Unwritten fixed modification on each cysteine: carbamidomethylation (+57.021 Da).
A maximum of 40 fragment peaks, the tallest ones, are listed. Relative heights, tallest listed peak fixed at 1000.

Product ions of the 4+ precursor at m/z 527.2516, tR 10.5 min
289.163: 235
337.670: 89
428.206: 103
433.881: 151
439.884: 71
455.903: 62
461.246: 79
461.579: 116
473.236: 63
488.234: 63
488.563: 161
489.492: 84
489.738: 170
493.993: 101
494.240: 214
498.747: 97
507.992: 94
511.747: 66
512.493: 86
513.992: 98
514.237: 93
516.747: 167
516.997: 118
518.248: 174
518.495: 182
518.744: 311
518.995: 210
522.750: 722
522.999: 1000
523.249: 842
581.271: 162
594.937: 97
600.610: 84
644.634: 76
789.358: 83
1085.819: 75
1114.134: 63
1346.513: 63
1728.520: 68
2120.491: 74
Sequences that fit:
1. DKERMETRDRDRNDNR [0.90]
Modified residues: none
Chemical formula: C79H136N34O32S
Calculated mass: 2104.9781 Da
Explained intensity: 49%
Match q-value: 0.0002
Protein match: Protein PRRC2C-like (LOC113493000, A0A7E5VE28)
Assigned peaks: {"289.16": "y2", "337.67": "y5^2", "473.24": "y7^2", "789.36": "b6", "581.27": "b9^2", "439.88": "b10^3", "644.63": "b15^3", "522.75": "prec-18^4", "523.00": "prec-17^4", "523.25": "prec-17^4 isotope"}

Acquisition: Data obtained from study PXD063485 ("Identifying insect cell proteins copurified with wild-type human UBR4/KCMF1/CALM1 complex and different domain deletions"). In terms of species, the sample is from Trichoplusia ni. Proteins were proteolysed with Asp-N. MS/MS on Orbitrap Exploris 480, fragmentation by HCD.